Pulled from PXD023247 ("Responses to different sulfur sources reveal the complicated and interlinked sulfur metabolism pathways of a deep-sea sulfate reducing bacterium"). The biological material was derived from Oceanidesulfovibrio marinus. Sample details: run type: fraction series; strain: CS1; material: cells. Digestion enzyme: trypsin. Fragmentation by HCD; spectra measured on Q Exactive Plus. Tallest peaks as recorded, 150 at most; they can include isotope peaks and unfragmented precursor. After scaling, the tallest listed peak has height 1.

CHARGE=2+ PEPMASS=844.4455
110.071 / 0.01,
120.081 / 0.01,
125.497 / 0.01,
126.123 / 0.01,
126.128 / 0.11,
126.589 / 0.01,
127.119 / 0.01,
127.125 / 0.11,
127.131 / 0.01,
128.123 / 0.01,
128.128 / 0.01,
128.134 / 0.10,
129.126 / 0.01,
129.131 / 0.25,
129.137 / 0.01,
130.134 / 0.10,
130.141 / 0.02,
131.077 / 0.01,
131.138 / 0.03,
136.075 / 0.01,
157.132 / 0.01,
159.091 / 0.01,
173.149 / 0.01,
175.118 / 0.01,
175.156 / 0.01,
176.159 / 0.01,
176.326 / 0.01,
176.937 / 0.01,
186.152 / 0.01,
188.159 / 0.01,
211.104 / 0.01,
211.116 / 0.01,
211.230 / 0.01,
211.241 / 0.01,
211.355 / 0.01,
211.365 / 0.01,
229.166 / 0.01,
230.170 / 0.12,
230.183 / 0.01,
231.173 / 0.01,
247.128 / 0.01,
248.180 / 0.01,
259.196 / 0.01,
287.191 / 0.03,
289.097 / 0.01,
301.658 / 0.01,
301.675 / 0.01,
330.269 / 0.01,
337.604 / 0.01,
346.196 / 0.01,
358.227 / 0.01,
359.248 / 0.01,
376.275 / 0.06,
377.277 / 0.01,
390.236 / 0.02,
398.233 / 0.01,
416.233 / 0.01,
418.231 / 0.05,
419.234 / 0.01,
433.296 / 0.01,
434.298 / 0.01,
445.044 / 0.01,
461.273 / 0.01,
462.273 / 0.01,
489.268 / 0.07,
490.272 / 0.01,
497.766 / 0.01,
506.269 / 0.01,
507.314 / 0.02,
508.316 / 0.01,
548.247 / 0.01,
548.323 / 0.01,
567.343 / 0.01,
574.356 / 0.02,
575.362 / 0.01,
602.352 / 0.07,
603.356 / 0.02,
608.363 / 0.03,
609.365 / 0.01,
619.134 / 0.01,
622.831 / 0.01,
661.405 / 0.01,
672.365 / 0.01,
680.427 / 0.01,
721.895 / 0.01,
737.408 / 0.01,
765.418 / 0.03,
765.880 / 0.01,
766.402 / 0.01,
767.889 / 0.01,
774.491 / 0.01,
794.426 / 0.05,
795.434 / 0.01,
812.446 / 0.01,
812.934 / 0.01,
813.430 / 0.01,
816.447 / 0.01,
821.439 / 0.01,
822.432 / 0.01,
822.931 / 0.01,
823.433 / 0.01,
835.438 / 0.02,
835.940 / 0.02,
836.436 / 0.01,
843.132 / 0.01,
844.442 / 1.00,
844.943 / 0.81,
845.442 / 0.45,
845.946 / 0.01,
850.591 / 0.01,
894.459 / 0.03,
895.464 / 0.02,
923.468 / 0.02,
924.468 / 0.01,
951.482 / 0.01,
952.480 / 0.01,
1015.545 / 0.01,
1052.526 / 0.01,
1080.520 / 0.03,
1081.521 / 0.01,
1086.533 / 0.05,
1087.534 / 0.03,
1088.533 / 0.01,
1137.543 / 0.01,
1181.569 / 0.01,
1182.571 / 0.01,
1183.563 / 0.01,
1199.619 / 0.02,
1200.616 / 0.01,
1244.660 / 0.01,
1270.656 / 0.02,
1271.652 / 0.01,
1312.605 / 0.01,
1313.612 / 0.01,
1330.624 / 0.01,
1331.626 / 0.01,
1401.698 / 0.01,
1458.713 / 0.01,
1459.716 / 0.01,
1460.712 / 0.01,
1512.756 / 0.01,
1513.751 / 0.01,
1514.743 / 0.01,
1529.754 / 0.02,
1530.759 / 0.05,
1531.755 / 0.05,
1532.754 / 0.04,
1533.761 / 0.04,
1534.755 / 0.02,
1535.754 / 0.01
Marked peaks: 376.275 y1 +K(tmt); 507.314 y2 +M; 608.363 y3 +T; 737.408 y4 +E; 794.426 y5 +G; 923.468 y6 +E; 1086.533 y7 +Y; 1199.619 y8 +I; 1270.656 y9 +A; 1401.698 y10 +M; 287.191 b1 +(tmt)-G; 418.231 b2 +M; 489.268 b3 +A; 602.352 b4 +I; 765.418 b5 +Y; 894.459 b6 +E; 951.482 b7 +G; 1080.520 b8 +E; 1181.569 b9 +T; 1312.605 b10 +M; 359.248 y1-NH3; 259.196 a1; 390.236 a2; 461.273 a3; 574.356 a4; 1052.526 a8; 835.438 p-H2O 2+; 844.442 p 2+; 136.075 immonium Y; 230.170 cleaved tag; 126.123 reporter ion; 126.128 reporter ion; 127.119 reporter ion; 127.125 reporter ion; 127.131 reporter ion; 128.123 reporter ion; 128.128 reporter ion; 128.134 reporter ion; 129.126 reporter ion; 129.131 reporter ion; 129.137 reporter ion; 130.134 reporter ion; 130.141 reporter ion; 131.138 reporter ion; 231.173 cleaved tag M+1; 377.277 y1 M+1; 419.234 b2 M+1; 462.273 a3 M+1; 490.272 b3 M+1; 508.316 y2 M+1; 575.362 a4 M+1; 603.356 b4 M+1; 609.365 y3 M+1; 795.434 y5 M+1; 835.940 p-H2O 2+ M+1; 836.436 p-H2O 2+ M+2; 844.943 p 2+ M+1; 845.442 p 2+ M+2; 845.946 p 2+ M+3; 895.464 b6 M+1; 924.468 y6 M+1; 952.480 b7 M+1; 1081.521 b8 M+1; 1087.534 y7 M+1; 1088.533 y7 M+2; 1182.571 b9 M+1; 1200.616 y8 M+1; 1271.652 y9 M+1; 1313.612 b10 M+1
Candidate: (tmt)-GMAIYEGETMK(tmt)
Probability: 99%
Theoretical neutral mass: 1686.8727 Da; Matched intensity: 87%; Bonds covered: 10 of 10; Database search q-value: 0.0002; Protein match: DUF3617 family protein (DQK91_06140, A0A6P1ZIF0); Taxon: Oceanidesulfovibrio marinus; Precursor neutral mass: 1686.876 Da; Stretches of unproven order: none